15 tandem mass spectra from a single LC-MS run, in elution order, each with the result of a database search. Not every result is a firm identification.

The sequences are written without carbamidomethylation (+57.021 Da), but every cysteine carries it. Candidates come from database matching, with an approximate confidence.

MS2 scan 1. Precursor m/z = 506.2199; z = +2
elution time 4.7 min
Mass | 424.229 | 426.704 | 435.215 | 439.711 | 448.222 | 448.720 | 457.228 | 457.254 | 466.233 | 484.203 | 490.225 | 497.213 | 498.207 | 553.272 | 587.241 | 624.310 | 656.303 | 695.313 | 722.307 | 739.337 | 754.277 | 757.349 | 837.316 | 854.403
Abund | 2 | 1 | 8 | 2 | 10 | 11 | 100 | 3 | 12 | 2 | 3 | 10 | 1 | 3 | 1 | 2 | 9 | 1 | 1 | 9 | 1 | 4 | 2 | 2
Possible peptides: {"RTPS[+79.9663]EADR": 0.95}
Monoisotopic mass: 1010.4182 Da
Species: Homo sapiens
Precursor neutral mass: 1010.425 Da
Order not shown by the fragments: R1-T2, P3-S4, E5-D7
Peaks accounted for: 457.228 [precursor-H3PO4 2+], 497.213 [precursor-H2O 2+], 656.303 [y6-H3PO4], 739.337 [b7-H3PO4], 757.349 [y7-H3PO4], 553.272 [b5-H3PO4], 490.225 [y4], 624.310 [b6-H3PO4], 837.316 [b7], 424.229 [b4-H3PO4], 754.277 [y6]

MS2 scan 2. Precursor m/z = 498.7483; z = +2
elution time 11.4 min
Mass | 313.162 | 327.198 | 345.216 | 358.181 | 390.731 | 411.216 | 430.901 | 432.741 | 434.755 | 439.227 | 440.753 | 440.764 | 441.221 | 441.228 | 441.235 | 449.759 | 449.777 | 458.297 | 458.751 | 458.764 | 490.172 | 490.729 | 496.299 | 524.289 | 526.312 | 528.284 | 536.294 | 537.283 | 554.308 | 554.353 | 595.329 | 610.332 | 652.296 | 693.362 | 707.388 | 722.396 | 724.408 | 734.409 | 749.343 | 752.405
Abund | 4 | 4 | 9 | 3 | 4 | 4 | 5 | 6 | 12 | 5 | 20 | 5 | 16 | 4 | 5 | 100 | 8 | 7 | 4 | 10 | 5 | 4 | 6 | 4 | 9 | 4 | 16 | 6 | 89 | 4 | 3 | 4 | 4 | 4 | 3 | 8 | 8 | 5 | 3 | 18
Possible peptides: {"RNST[+79.9663]IPTK": 0.85, "RNS[+79.9663]TIPTK": 0.10}
The site of the modification is ambiguous.
Monoisotopic mass: 995.4801 Da
Precursor neutral mass: 995.482 Da
Order not shown by the fragments: R1-S3, T7-K8
Peaks accounted for for the leading candidate: 449.759 [precursor-H3PO4 2+], 554.308 [b5-H3PO4], 752.405 [b7-H3PO4], 441.221 [b4-H3PO4], 345.216 [y3], 458.297 [y4], 327.198 [y3-H2O], 358.181 [b3], 749.343 [b6]

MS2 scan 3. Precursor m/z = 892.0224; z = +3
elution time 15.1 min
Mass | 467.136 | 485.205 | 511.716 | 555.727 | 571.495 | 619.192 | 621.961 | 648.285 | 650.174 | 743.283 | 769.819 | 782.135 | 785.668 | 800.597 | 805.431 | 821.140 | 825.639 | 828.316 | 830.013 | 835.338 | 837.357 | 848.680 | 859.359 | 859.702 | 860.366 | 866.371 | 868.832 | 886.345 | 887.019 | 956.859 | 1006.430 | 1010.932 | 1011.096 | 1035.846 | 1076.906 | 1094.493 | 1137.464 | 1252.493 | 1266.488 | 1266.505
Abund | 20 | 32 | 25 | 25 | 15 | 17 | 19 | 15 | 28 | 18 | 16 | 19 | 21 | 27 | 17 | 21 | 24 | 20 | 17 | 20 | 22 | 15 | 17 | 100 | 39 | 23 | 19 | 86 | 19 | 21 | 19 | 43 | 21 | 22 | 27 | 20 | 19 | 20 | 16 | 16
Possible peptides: {"NGSLDS[+79.9663]PGKQDTEEDEEEDEKDK": 0.50, "NGS[+79.9663]LDSPGKQDTEEDEEEDEKDK": 0.10}
The site of the modification is ambiguous.
Precursor neutral mass: 2673.045 Da
Peaks accounted for for the leading candidate: 886.345 [precursor-NH3 3+], 1010.932 [y17 2+], 859.359 [precursor-H3PO4 3+], 769.819 [b14 2+]

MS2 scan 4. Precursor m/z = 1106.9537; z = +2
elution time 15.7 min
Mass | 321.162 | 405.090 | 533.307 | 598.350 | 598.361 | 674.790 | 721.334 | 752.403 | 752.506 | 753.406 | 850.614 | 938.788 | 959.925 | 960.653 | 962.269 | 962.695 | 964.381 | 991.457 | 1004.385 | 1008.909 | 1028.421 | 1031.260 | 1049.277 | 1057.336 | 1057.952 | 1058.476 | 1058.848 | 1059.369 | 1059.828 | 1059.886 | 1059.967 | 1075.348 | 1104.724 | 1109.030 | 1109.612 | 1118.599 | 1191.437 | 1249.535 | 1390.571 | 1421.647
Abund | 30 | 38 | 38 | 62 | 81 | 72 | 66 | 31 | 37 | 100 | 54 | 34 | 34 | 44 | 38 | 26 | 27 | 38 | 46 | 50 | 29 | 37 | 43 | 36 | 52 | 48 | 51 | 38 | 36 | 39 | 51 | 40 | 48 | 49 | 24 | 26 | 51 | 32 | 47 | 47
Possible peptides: {"T[+79.9663]PSPKEEDEEPES[+79.9663]PPEKK": 0.50, "TPS[+79.9663]PKEEDEEPES[+79.9663]PPEKK": 0.05}
The site of the modification is ambiguous.
Precursor neutral mass: 2211.893 Da
Peaks accounted for for the leading candidate: 598.350 [y5], 1057.952 [precursor-H3PO4 2+], 991.457 [y8], 1249.535 [y10], 964.381 [b8]

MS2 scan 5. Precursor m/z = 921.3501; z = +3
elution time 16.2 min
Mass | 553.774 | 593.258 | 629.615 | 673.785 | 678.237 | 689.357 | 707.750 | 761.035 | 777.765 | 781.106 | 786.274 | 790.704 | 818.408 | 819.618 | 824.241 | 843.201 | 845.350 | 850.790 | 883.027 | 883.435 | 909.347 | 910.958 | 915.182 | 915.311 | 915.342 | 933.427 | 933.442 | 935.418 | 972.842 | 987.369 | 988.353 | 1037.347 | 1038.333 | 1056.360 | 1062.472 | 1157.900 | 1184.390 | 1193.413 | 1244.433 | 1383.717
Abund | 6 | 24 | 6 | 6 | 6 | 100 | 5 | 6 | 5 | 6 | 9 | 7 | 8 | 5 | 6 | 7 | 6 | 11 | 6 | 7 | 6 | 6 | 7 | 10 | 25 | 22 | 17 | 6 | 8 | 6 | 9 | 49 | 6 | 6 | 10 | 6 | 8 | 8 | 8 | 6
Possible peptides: {"KEQES[+79.9663]DEEEEEEEEDEPSGATTR": 0.90}
Monoisotopic mass: 2761.0247 Da
Species: Homo sapiens
Precursor neutral mass: 2761.028 Da
Order not shown by the fragments: K1-E9, P17-G19, T21-R23
Peaks accounted for: 689.357 [y7], 1037.347 [b16 2+], 915.342 [precursor-H2O 3+], 933.427 [y9], 850.790 [b13 2+], 915.311 [b14 2+], 1062.472 [y10], 988.353 [b16-H3PO4 2+], 786.274 [b12 2+], 1193.413 [b20 2+], 1244.433 [y21-NH3 2+], 818.408 [y8], 1184.390 [b9], 845.350 [y15-H2O 2+], 1157.900 [b19 2+], 1038.333 [b8-NH3], 777.765 [b12-NH3 2+]

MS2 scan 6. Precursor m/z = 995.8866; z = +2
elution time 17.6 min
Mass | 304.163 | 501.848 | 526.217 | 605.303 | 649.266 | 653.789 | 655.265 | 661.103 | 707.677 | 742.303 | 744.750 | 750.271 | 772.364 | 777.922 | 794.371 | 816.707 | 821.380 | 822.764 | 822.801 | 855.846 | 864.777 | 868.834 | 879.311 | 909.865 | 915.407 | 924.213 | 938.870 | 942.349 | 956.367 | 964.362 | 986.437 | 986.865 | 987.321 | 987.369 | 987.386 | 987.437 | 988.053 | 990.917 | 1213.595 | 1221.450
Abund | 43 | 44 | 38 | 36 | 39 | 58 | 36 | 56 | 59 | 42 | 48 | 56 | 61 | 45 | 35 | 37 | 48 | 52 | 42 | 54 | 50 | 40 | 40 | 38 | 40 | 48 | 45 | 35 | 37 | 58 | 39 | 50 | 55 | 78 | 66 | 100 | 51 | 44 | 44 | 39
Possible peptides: {"QEPTSESSMEDS[+79.9663]PTTER": 0.50}
Precursor neutral mass: 1989.759 Da
Peaks accounted for: 987.369 [precursor-NH3 2+], 986.865 [precursor-H2O 2+], 304.163 [y2], 742.303 [b7-NH3], 1221.450 [b11], 526.217 [b5-NH3], 655.265 [b6-NH3]

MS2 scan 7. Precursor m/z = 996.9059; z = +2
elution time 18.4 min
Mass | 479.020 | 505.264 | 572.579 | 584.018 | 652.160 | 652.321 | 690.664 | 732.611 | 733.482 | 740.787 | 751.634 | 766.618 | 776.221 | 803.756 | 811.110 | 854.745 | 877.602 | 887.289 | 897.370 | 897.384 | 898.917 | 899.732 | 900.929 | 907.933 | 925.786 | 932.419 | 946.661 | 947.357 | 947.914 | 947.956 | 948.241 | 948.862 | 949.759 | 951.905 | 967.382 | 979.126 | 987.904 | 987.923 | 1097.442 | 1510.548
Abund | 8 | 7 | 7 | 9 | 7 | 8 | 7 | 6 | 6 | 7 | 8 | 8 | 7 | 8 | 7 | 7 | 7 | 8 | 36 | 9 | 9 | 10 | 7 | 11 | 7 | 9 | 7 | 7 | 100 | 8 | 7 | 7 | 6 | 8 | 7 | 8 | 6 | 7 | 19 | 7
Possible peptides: {"RSELS[+79.9663]QDAEPAGS[+79.9663]QETK": 0.40, "RS[+79.9663]ELSQDAEPAGS[+79.9663]QETK": 0.30, "RSELS[+79.9663]QDAEPAGSQET[+79.9663]K": 0.10, "RS[+79.9663]ELSQDAEPAGSQET[+79.9663]K": 0.05}
The site of the modification is ambiguous.
Species: Homo sapiens
Precursor neutral mass: 1991.797 Da
Peaks accounted for for the leading candidate: 947.914 [precursor-H3PO4 2+], 897.370 [y8], 1097.442 [y10], 967.382 [b8], 505.264 [y4], 987.904 [precursor-H2O 2+]

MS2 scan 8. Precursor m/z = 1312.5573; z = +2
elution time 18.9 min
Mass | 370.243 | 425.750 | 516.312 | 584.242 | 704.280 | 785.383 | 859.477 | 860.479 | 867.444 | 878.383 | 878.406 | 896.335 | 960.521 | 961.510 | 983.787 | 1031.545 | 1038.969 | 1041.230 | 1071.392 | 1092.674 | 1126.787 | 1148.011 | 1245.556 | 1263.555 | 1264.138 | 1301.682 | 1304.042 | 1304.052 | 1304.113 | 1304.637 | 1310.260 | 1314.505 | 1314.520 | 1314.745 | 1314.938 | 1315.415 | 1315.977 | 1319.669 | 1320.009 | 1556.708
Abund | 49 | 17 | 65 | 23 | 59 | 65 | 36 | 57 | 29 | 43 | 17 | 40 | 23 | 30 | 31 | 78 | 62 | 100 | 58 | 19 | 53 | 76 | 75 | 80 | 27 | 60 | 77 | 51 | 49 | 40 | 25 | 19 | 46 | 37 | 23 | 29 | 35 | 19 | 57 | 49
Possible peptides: {"MAEESSSSSSSSS[+79.9663]PTAATSQQQQLK": 0.45, "MAEESSSSSSSS[+79.9663]SPTAATSQQQQLK": 0.15, "MAEESSSSSSS[+79.9663]SSPTAATSQQQQLK": 0.10, "MAEESSSSSS[+79.9663]SSSPTAATSQQQQLK": 0.05}
The site of the modification is ambiguous.
Precursor neutral mass: 2623.100 Da
Peaks accounted for for the leading candidate: 1263.555 [precursor-H3PO4 2+], 1031.545 [y9], 1304.042 [precursor-NH3 2+], 516.312 [y4], 1038.969 [y20 2+], 896.335 [b9], 859.477 [y7], 960.521 [y8]

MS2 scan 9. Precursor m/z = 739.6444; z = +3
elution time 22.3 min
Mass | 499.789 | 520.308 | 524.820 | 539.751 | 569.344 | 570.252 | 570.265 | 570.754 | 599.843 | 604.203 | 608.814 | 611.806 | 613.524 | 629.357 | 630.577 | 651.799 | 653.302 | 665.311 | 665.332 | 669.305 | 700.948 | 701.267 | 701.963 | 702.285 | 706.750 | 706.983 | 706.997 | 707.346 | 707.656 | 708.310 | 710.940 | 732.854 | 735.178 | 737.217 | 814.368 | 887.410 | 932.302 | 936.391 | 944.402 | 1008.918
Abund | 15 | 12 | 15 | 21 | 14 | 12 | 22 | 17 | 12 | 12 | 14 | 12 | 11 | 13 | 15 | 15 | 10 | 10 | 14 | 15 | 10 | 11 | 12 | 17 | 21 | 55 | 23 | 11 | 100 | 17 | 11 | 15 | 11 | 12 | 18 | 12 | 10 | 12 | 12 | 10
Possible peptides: {"[+42.0106]-ASEDNRVPS[+79.9663]PPPTGDDGGGGGR": 0.50, "[+42.0106]-ASEDNRVPSPPPT[+79.9663]GDDGGGGGR": 0.05}
The site of the modification is ambiguous.
Precursor neutral mass: 2215.911 Da
Peaks accounted for for the leading candidate: 706.983 [precursor-H3PO4 3+], 814.368 [b7], 570.754 [y13 2+ iso1], 702.285 [y15 2+], 570.252 [y13 2+], 944.402 [y19 2+], 936.391 [b18 2+], 701.963 [y21 3+], 1008.918 [y20 2+], 653.302 [y15-H3PO4 2+]

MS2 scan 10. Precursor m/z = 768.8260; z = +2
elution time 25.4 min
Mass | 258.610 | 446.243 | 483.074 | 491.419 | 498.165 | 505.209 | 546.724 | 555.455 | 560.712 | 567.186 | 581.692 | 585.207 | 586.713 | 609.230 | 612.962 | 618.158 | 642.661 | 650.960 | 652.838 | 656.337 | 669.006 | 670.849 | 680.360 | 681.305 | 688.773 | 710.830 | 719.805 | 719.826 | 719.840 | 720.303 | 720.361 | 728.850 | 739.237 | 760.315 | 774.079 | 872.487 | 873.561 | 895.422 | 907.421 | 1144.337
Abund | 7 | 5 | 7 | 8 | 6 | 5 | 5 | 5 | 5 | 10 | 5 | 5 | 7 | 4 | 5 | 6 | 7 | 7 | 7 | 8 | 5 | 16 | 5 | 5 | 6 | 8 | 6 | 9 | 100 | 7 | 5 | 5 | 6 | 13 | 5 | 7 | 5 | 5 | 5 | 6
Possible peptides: {"S[+79.9663]RSSS[+79.9663]PVTELASR": 0.20, "SRSS[+79.9663]S[+79.9663]PVTELASR": 0.15, "SRS[+79.9663]SS[+79.9663]PVTELASR": 0.10}
The site of the modification is ambiguous.
Precursor neutral mass: 1535.637 Da
Peaks accounted for for the leading candidate: 719.840 [precursor-H3PO4 2+], 760.315 [precursor-NH3 2+], 567.186 [b5-H3PO4], 872.487 [y8], 498.165 [b4]

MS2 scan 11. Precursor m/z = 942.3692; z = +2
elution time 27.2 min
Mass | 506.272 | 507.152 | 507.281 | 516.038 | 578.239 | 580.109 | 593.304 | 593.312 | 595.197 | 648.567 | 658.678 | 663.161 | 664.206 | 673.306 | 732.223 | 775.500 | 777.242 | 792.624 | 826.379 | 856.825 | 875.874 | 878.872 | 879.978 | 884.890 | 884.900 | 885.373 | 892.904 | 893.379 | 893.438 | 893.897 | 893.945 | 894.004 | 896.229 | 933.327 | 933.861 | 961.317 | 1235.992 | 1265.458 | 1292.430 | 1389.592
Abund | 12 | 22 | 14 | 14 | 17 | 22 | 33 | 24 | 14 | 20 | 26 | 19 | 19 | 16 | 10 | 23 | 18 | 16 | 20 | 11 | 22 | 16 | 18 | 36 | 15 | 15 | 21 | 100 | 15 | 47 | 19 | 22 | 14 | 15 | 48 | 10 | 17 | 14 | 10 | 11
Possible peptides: {"T[+79.9663]HSTSSS[+79.9663]LGSGESPFSR": 0.10, "T[+79.9663]HSTSS[+79.9663]SLGSGESPFSR": 0.10, "THS[+79.9663]TSSS[+79.9663]LGSGESPFSR": 0.05, "THS[+79.9663]TSS[+79.9663]SLGSGESPFSR": 0.05}
The site of the modification is ambiguous.
Precursor neutral mass: 1882.724 Da
Peaks accounted for for the leading candidate: 893.379 [precursor-H3PO4 2+], 933.861 [precursor-NH3 2+], 593.304 [y5], 507.152 [b4], 506.272 [y4], 961.317 [b8]

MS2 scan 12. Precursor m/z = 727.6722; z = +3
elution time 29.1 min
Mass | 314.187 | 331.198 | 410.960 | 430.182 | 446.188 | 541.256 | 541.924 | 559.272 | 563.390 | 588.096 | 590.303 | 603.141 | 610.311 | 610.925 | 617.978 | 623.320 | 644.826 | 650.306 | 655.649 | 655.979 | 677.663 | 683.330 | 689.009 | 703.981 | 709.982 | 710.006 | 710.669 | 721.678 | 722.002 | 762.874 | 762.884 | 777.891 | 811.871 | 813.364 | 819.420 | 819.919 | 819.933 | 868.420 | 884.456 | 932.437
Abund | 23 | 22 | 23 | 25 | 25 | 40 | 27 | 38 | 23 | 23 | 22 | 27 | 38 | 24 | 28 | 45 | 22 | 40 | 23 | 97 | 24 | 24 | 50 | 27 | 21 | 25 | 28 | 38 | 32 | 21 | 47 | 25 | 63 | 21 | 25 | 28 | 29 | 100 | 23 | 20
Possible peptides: {"ESTQLSPADLTEGKPT[+79.9663]DPSK": 0.45, "ESTQLSPADLT[+79.9663]EGKPTDPSK": 0.30, "ESTQLS[+79.9663]PADLTEGKPTDPSK": 0.10}
The site of the modification is ambiguous.
Species: Homo sapiens
Precursor neutral mass: 2179.995 Da
Peaks accounted for for the leading candidate: 868.420 [y16 2+], 811.871 [y15 2+], 762.884 [y15-H3PO4 2+], 541.256 [b5-H2O], 559.272 [b5], 722.002 [precursor-NH3 3+], 777.891 [b15 2+], 446.188 [b4], 655.649 [y18 3+], 331.198 [y3], 932.437 [y17 2+]

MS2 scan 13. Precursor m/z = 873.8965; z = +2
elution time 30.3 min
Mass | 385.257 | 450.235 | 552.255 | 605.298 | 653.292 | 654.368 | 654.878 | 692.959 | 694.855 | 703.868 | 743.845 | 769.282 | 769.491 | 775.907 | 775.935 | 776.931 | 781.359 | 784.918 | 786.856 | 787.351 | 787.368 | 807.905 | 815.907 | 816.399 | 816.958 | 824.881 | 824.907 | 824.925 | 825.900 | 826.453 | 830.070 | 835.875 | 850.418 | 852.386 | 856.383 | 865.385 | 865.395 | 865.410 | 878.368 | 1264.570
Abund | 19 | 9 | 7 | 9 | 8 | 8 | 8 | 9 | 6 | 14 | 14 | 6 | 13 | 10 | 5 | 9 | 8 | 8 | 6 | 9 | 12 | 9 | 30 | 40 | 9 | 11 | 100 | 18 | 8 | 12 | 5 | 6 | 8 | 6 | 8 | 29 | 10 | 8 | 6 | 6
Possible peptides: {"SSS[+79.9663]PVTELASRS[+79.9663]PIR": 0.65, "S[+79.9663]SSPVTELASRS[+79.9663]PIR": 0.10, "SS[+79.9663]SPVTELASRS[+79.9663]PIR": 0.05}
The site of the modification is ambiguous.
Species: Homo sapiens
Precursor neutral mass: 1745.778 Da
Peaks accounted for for the leading candidate: 824.907 [precursor-H3PO4 2+], 865.385 [precursor-NH3 2+], 385.257 [y3], 605.298 [y10 2+], 787.351 [y13 2+ iso1], 654.368 [y12-H3PO4 2+], 552.255 [y4], 694.855 [y12-NH3 2+], 786.856 [y13 2+], 1264.570 [b12-H3PO4]

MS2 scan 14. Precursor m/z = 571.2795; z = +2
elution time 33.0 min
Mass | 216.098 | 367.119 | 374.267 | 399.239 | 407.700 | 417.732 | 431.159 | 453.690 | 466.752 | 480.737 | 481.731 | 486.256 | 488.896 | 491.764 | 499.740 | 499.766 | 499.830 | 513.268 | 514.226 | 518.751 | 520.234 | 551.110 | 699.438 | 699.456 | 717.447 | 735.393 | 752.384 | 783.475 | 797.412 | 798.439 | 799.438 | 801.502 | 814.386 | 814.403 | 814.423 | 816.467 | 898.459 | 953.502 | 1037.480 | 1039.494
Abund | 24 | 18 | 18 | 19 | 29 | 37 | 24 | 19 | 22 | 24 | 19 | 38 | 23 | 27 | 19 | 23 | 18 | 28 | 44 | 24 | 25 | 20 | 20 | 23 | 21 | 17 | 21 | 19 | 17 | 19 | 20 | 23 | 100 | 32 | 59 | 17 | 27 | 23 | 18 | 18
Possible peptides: {"NETGLLS[+79.9663]SIK": 0.55, "NETGLLSS[+79.9663]IK": 0.35}
The site of the modification is ambiguous.
Species: Homo sapiens
Precursor neutral mass: 1140.544 Da
Peaks accounted for for the leading candidate: 514.226 [y4], 898.459 [y8], 216.098 [a2], 699.438 [y7-H3PO4], 797.412 [y7]

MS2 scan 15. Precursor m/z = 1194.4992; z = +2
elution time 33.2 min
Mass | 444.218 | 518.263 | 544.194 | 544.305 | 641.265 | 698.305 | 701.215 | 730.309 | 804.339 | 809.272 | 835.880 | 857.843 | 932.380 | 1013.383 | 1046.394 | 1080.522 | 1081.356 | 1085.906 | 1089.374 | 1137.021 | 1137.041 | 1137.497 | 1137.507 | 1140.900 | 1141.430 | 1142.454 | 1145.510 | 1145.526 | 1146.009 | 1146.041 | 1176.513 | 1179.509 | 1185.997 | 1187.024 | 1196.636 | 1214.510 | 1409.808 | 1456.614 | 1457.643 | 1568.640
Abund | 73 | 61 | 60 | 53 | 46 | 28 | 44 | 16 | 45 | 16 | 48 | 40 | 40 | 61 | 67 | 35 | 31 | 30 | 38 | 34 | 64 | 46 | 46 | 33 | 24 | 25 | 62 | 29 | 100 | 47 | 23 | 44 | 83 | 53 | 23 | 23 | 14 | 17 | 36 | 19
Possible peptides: {"EESSELEQPFAQDTS[+79.9663]SVGPDR": 0.50, "EESSELEQPFAQDTSS[+79.9663]VGPDR": 0.25, "EESSELEQPFAQDT[+79.9663]SSVGPDR": 0.10}
The site of the modification is ambiguous.
Precursor neutral mass: 2386.984 Da
Peaks accounted for for the leading candidate: 1146.009 [precursor-H3PO4 2+ iso1], 1185.997 [precursor-NH3 2+], 444.218 [y4], 1145.510 [precursor-H3PO4 2+], 1013.383 [y9], 544.194 [b5-H2O], 804.339 [b7], 932.380 [b8], 1141.430 [y10], 1176.513 [b10], 1456.614 [y13]

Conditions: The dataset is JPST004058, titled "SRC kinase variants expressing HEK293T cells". Species of origin: Homo sapiens. The sample: strain: HEK293T; material: cell lysate; extract: TiO2 phosphopeptide enrichment; genotype: GFP only (control). The proteins underwent trypsin digestion.